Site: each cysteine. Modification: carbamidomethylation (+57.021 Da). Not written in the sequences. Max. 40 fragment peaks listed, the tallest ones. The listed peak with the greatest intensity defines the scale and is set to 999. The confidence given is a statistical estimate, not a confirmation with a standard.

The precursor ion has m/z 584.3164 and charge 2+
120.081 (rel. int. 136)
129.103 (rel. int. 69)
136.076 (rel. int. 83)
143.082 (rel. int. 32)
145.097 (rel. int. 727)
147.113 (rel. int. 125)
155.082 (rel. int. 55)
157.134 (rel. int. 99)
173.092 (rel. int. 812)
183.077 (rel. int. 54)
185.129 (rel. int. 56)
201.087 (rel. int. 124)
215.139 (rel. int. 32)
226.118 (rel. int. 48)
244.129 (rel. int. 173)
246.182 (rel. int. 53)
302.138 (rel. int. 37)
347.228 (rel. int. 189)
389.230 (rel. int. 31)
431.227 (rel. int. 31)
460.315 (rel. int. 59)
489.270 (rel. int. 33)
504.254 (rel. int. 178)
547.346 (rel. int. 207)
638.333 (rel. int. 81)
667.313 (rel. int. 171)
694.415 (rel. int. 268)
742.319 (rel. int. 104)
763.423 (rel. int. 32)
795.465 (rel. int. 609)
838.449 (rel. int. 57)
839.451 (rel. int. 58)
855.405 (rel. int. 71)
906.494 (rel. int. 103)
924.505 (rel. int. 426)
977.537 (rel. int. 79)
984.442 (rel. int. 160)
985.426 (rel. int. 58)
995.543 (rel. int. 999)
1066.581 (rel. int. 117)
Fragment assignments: 120.08: immonium F, 129.10: y(1)-H2O, 143.08: int AA, 145.10: a(2), 147.11: y(1), 155.08: b(2)-H2O, 173.09: b(2), 183.08: int AE-H2O, 201.09: int AE, 215.14: int IT, 226.12: b(3)-H2O, 244.13: b(3), 246.18: y(2), 347.23: y(3), 389.23: y(7)-H2O^2, 460.32: y(4), 489.27: y(9)-H2O^2, 547.35: y(5), 694.42: y(6), 795.47: y(7), 906.49: y(8)-H2O, 924.51: y(8), 977.54: y(9)-H2O, 995.54: y(9), 1066.58: y(10)
Top candidate: TAAETFSITVK - 0.99
Mods: none | Chemical formula: C52H86N12O18 | Protein match: SUMO-activating enzyme subunit 1 (LOC113503216, A0A7E5WKQ0) | Precursor neutral mass: 1166.618 Da | Order taken from the database: none

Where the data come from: Species listed for the study: Spodoptera frugiperda and Trichoplusia ni. The sample: strain: High Five; material: cells; extract: tryptic peptides, high pH reversed-phase prefractionated; method: MaxQuant Andromeda peak list, HCD FTMS. Proteins were cut into peptides with trypsin. The software merged each recognised isotope cluster into one peak at charge 1.